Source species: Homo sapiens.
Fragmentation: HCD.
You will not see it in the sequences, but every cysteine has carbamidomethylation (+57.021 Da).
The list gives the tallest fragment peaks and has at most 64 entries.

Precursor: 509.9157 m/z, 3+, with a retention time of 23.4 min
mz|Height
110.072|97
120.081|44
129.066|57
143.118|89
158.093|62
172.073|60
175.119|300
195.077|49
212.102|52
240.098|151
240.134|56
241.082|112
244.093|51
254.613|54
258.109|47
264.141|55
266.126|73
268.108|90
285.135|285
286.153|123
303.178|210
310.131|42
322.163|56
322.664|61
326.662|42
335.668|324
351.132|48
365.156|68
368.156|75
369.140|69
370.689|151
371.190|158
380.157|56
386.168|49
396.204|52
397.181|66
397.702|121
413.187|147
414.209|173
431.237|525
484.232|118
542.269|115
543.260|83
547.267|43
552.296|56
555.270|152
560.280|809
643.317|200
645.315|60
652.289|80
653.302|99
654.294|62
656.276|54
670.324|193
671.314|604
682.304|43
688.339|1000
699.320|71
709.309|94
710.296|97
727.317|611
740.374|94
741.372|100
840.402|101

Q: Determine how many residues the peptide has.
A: It contains 13 residues.

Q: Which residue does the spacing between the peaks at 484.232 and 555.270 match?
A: With a residue mass of 71.037, alanine (A) matches the gap of 71.038.

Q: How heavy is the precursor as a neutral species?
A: (m/z − 1.00728) × 3 = 1526.725 Da.

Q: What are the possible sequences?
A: FHQAADGIQEQQR
P(correct): 0.99
Alternative assignments: n/a

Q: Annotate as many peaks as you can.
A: 110.072 H immonium; 120.081 F immonium; 158.093 y1-NH3; 175.119 y1; 240.098 int(QE-H2O); 244.093 int(ADG); 258.109 int(QE); 266.126 int(HQ); 285.135 b2; 286.153 y2-NH3; 303.178 y2; 335.668 y5-H2O++; 368.156 int(QEQ-H2O); 386.168 int(QEQ); 414.209 y3-NH3; 431.237 y3; 484.232 b4; 542.269 y4-H2O; 555.270 b5; 560.280 y4; 652.289 b6-H2O; 670.324 y5-H2O; 671.314 y5-NH3; 688.339 y5; 699.320 a7; 709.309 b7-H2O; 710.296 b7-NH3; 727.317 b7; 840.402 b8

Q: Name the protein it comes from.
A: Adenylosuccinate synthetase isozyme 2 (ADSS2, P30520), residues 139 to 151.

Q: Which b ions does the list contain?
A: b2, b4, b5, b7 and b8.

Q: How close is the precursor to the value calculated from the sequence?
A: Calc. m/z 509.9148, error +1.7 ppm.

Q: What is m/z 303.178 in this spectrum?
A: m/z 303.178, ion y2, the last 2 residues (QR), charge 1+.